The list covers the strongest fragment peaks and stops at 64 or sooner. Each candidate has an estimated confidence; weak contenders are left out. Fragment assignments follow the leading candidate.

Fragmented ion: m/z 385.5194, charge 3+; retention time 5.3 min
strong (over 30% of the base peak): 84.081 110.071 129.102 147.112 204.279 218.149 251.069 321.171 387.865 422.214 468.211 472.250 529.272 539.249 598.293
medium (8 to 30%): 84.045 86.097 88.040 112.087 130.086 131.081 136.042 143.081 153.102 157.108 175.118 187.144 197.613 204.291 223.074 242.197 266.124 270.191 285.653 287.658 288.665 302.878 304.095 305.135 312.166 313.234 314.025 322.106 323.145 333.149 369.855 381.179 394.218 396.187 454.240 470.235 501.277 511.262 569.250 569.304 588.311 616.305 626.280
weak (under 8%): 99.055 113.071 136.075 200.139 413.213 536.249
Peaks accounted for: 468.211 y4 | 84.081 K-NH3 immonium | 129.102 y1-H2O | 529.272 b5 | 147.112 y1 | 218.149 y2 | 472.250 b4 | 539.249 y5 | 598.293 b6-H2O | 454.240 b4-H2O | 130.086 y1-NH3 | 86.097 L/I immonium | 381.179 y3 | 270.191 b2 | 501.277 a5 | 304.095 internal-ASM[Dioxidation]-H2O | 616.305 b6 | 322.106 internal-ASM[Dioxidation] | 588.311 a6 | 333.149 y7-H2O^2+ | 626.280 y6 | 511.262 b5-H2O | 88.040 D immonium | 242.197 a2 | 112.087 R-NH3 immonium | 200.139 y2-H2O
Assignment: RLDSGSASM[Dioxidation]AK (0.90)
Molecular formula: C44H79N15O19S
Calculated monoisotopic mass: 1153.5397 Da
Error: -2.9 ppm
Intensity explained: 53%
Backbone bonds with an ion: 8 of 10
From protein: Long-chain specific acyl-CoA dehydrogenase, mitochondrial (Acadl, P51174)
Protein positions: 359-369
Species: Mus musculus
Observed mass: 1153.536 Da
Order taken from the database: R1-L2, D3-S4

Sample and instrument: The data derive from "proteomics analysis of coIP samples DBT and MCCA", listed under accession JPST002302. Derived from Mus musculus. Sample details: genotype: wild type; treatment: anti-MCCA antibody pull-down. The sample was digested using trypsin. Instrument: Q Exactive, HCD.